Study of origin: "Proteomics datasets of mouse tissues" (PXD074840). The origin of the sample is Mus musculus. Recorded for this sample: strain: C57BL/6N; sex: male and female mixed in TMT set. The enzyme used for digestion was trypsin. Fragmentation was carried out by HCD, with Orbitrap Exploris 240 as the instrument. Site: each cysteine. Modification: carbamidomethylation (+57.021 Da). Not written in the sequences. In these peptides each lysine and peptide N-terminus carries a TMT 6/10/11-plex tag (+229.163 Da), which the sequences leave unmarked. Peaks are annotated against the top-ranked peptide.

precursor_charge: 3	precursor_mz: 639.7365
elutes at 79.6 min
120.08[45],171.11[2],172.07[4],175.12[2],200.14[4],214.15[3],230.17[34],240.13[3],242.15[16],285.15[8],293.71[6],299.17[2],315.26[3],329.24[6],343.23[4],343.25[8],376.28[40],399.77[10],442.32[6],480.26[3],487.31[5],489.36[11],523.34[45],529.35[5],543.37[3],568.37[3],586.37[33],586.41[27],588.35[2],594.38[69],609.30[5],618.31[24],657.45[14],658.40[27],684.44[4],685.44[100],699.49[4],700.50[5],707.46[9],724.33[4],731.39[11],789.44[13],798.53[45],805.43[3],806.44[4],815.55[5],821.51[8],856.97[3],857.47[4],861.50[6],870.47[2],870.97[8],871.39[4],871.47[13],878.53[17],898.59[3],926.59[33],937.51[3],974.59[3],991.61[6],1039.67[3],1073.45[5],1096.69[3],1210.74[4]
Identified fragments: 120.08 (F immonium) | 171.11 (internal LG) | 172.07 (internal GN) | 214.15 (internal LQ-CO) | 230.17 (cleaved tag) | 242.15 (internal LQ) | 285.15 (internal LGN) | 299.17 (internal QLG) | 329.24 (b1) | 376.28 (y1) | 442.32 (b2) | 523.34 (y2) | 529.35 (b3) | 568.37 (b4-H2O) | 586.37 (b4) | 594.38 (y3) | 657.45 (a5) | 685.44 (b5) | 707.46 (y4) | 798.53 (b6) | 821.51 (y5) | 861.50 (y6-NH3) | 878.53 (y6) | 898.59 (a7) | 926.59 (b7) | 974.59 (y7-NH3) | 991.61 (y7) | 1039.67 (b8) | 1096.69 (b9) | 1210.74 (b10)
Interpretation: VISGVLQLGNIAFK
ID confidence: 99%
Chemical formula: C84[13C]8H155N19[15N]2O22
Intensity explained: 70%
Neutral mass: 1916.188 Da
Residues the ladder does not order: none
Probable second peptide in the scan: ICDLLSDFDEFSAR [z=3] - 175.12 (y1) | 480.26 (y4) | 609.30 (y5) | 618.31 (b3) | 724.33 (y6) | 731.39 (b4) | 871.39 (y7) | 1073.45 (y9)